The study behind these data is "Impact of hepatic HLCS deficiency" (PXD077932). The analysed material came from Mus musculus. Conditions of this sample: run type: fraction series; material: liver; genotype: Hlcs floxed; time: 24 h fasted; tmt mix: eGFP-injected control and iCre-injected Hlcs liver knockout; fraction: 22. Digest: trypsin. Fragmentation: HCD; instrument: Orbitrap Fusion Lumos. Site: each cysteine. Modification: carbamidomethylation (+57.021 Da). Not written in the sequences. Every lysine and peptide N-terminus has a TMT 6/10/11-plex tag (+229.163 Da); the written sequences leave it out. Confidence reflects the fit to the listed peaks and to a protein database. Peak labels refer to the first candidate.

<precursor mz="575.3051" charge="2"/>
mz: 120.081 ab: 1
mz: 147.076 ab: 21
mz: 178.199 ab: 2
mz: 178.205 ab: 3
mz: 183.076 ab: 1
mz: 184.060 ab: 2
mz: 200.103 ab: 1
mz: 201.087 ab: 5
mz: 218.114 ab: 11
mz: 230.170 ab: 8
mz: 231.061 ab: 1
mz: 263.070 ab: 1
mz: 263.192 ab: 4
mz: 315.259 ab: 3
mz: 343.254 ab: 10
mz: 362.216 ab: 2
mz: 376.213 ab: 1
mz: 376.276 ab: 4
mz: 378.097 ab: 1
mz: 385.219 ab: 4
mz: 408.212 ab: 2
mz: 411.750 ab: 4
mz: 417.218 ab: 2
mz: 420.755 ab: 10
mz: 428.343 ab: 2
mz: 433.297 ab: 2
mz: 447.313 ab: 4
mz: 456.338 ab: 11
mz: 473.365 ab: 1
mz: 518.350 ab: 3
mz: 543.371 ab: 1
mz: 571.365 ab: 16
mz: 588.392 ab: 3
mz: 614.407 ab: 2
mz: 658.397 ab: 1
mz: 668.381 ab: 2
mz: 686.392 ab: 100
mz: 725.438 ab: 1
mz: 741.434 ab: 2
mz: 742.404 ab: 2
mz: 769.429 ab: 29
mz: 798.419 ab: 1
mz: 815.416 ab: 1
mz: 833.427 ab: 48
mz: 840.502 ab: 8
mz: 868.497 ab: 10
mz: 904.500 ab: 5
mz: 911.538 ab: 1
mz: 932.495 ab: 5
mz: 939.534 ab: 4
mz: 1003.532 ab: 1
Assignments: 147.076 -> y1; 200.103 -> y2-H2O; 201.087 -> y2-NH3; 218.114 -> y2; 230.170 -> whole tag; 231.061 -> internal DD; 263.070 -> internal DM(ox); 315.259 -> a1; 343.254 -> b1; 378.097 -> internal DDM(ox); 428.343 -> a2; 456.338 -> b2; 543.371 -> a3; 571.365 -> b3; 658.397 -> a4; 668.381 -> b4-H2O; 686.392 -> b4; 769.429 -> b5-CH4SO; 815.416 -> b5-H2O; 833.427 -> b5; 868.497 -> b6-CH4SO; 904.500 -> a6; 932.495 -> b6; 939.534 -> b7-CH4SO; 1003.532 -> b7
Peptide call: LIDDM(ox)VAQ
Confidence: 0.99
Molecular formula: C46[13C]4H85N10[15N]O17S
Explained intensity: 81%
Backbone bonds with an ion: 7 of 7
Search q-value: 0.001
Precursor neutral mass: 1148.596 Da
Specificity: one end was not made by the enzyme
Order not fixed by the main ion series: none